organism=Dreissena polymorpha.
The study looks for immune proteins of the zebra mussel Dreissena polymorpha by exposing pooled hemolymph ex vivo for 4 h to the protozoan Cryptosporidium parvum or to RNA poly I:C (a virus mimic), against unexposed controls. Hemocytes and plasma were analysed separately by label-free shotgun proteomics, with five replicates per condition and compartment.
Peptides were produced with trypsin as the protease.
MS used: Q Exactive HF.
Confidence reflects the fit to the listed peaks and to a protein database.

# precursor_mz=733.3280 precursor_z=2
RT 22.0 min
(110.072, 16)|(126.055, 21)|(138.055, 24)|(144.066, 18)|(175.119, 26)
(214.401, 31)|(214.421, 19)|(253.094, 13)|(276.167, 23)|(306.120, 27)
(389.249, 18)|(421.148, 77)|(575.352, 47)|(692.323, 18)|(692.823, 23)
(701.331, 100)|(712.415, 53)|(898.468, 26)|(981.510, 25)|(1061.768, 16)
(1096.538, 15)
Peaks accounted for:
- y1 +R, 175.119
- y2 +T, 276.167
- y3 +I, 389.249
- y5 +SV, 575.352
- y6 +H, 712.415
- y8 +GE, 898.468
- b3 +(pyro)-QGH, 306.120
- b4 +D, 421.148
- y9-CH4SO, 981.510
- y10-CH4SO, 1096.538
- precursor-CH4SO²⁺, 701.331
- HD internal, 253.094
- imm(H), 110.072
Candidate peptides:
1. (pyro)-QGHDM(ox)GEHSVITR (confidence 0.99)
Mods: cyclisation to pyroglutamate on the N-terminus and oxidation on M5
Mass error: -0.1 ppm
Intensity explained: 73%
From protein: Reelin (DPMN_131701, A0A9D4FR46)
Organism: Dreissena polymorpha
Residues the ladder does not order: Q1-H3, G6-E7, S9-V10